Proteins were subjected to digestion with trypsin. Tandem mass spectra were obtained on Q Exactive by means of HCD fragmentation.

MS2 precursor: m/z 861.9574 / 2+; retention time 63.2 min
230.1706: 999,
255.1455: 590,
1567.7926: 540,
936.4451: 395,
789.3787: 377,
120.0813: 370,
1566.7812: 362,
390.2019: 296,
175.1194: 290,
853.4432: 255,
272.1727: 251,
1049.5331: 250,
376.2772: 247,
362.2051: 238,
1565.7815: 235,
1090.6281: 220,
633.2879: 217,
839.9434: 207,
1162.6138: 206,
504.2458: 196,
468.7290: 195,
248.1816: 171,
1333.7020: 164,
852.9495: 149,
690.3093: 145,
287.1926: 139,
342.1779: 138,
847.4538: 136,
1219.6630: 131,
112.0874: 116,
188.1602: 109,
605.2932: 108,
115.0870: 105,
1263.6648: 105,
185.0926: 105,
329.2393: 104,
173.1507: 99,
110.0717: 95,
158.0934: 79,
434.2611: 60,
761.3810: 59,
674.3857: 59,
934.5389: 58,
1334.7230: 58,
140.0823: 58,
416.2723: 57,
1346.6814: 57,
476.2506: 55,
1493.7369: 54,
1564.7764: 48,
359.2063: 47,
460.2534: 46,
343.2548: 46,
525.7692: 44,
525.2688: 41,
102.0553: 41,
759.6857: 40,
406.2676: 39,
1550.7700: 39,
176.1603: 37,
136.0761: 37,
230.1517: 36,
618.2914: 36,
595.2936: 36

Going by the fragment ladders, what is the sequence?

The precursor is at m/z 861.9574, its charge is 2+, and its neutral mass is 1721.900 Da.

Starting from water plus a proton (19.018), the y series reads from the C-terminus:
y1 175.1194: +156.1016 = R
y2 272.1727: +97.0533 = P
y3 359.2063: +87.0336 = S
y4 460.2534: +101.0471 = T
y6 674.3857: +214.1323 = a mass that would fit L/I + T
y8 934.5389: +260.1532 = a mass that would fit F + L/I
y? 1090.6281: +156.0892 = a mass that would fit R, or G + V
y? 1219.6630: +129.0349 = E
Whole peptide (MH+) minus the last y ion: 503.24 = a mass that would fit C(+57.02) + N, after taking off the terminal +229.16

With a proton (1.007) as the starting point, the b ladder from the N-terminus reads:
b1 390.2019: +389.1946 = C(+57.02) with the terminal +229.16
b2 504.2458: +114.0439 = N
b3 633.2879: +129.0421 = E
b4 690.3093: +57.0214 = G
b5 789.3787: +99.0694 = V
b6 936.4451: +147.0664 = F
b7 1049.5331: +113.0880 = L/I
b8 1162.6138: +113.0807 = L/I
b9 1263.6648: +101.0510 = T

Sequence matched: [TMT6plex]-C[Carbamidomethyl]NEGVFLLTTSPR (theoretical mass 1721.897 Da). The mass differences alone cannot distinguish L from I.

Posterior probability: 99%
Annotation: {"imm. E": 102.06, "imm. R-NH3": 112.09, "imm. F": 120.08, "y1-NH3": 158.09, "y1": 175.12, "internal SP": 185.09, "whole tag": 230.17, "y2-NH3": 255.15, "y2": 272.17, "y3-NH3": 342.18, "y3": 359.21, "a1": 362.21, "b1": 390.20, "y4": 460.25, "a2": 476.25, "b2": 504.25, "a3": 605.29, "b3": 633.29, "y6": 674.39, "b4": 690.31, "a5": 761.38, "b5": 789.38, "precursor-H2O^2": 852.95, "precursor-NH3^2": 853.44, "y8": 934.54, "b6": 936.45, "b7": 1049.53, "y10": 1090.63, "b8": 1162.61, "y11": 1219.66, "b9": 1263.66}